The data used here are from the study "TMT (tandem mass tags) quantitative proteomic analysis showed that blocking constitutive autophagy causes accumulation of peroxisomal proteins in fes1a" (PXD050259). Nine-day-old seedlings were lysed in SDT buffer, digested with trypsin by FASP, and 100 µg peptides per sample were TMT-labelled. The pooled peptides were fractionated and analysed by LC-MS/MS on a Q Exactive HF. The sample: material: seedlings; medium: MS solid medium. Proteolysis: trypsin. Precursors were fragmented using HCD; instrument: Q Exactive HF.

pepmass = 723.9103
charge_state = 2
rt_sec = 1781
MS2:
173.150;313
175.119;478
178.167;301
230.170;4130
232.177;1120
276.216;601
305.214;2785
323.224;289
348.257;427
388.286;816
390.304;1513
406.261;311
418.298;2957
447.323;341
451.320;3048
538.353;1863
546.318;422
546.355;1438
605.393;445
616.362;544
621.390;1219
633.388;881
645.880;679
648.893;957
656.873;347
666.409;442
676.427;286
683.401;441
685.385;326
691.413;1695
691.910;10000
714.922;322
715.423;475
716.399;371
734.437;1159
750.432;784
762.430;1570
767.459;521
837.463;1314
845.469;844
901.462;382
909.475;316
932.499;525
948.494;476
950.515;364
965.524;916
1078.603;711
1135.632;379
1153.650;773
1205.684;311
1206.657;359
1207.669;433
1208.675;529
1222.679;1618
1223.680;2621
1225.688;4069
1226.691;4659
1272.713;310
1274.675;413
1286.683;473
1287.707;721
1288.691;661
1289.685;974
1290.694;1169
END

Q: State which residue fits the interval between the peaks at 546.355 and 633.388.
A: Gap: 87.033 | Match: serine (S) | Residue mass: 87.032

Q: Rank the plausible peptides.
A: [TMTpro]-LQSEM[Oxidation]SK[TMTpro] (confidence 99%)

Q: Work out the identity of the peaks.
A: 451.320 -> y1+, 538.353 -> y2+, 685.385 -> y3+, 901.462 -> y5+, 418.298 -> b1+, 546.355 -> b2+, 633.388 -> b3+, 762.430 -> b4+, 909.475 -> b5+, 621.390 -> y3-CH4SO+, 750.432 -> y4-CH4SO+, 837.463 -> y5-CH4SO+, 965.524 -> y6-CH4SO+, 616.362 -> b3-NH3+, 845.469 -> b5-CH4SO+, 932.499 -> b6-CH4SO+, 390.304 -> a1+, 605.393 -> a3+, 734.437 -> a4+, 691.910 -> prec-CH4SO++, 305.214 -> cleaved tag

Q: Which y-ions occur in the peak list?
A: y1, y2, y3 and y5.

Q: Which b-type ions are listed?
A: b1, b2, b3, b4 and b5.

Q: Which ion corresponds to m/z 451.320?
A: m/z: 451.320 | Ion: y1+ | Description: the last residue (K), charge 1+

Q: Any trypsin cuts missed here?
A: Missed sites: 0.